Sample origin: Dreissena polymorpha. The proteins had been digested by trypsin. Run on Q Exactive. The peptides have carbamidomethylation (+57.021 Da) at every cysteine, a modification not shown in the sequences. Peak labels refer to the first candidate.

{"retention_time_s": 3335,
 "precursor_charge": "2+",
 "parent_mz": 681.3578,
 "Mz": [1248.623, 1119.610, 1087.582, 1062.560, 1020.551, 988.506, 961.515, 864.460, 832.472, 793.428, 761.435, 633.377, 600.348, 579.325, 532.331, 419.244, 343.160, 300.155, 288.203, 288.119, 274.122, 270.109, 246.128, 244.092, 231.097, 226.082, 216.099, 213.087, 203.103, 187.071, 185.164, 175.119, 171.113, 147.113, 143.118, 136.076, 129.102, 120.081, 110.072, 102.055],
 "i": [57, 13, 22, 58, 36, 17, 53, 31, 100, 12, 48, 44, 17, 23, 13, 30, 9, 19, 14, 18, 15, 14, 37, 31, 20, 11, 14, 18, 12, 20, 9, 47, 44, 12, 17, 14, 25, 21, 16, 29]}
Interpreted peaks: 175.119 -> y1 +R, 288.203 -> y2 +L, 419.244 -> y3 +M, 532.331 -> y4 +I, 633.377 -> y5 +T, 761.435 -> y6 +Q, 832.472 -> y7 +A, 961.515 -> y8 +E, 1062.560 -> y9 +T, 1248.623 -> y11 +GE, 171.113 -> b2 +IG, 300.155 -> b3 +E, 143.118 -> a2, 187.071 -> int GE, 203.103 -> int ET-CO, 213.087 -> int ET-H2O, 231.097 -> int ET, 270.109 -> int GET-H2O, 288.119 -> int GET, 102.055 -> imm E
ID: IGETEAQTIMLR (confident)
Molecular formula: C57H100N16O20S | Mass error: -0.7 ppm | Matched intensity: 64% | Bond coverage: 11 of 11 | Protein: EGF-like domain-containing protein (DPMN_003895, A0A9D4MP67)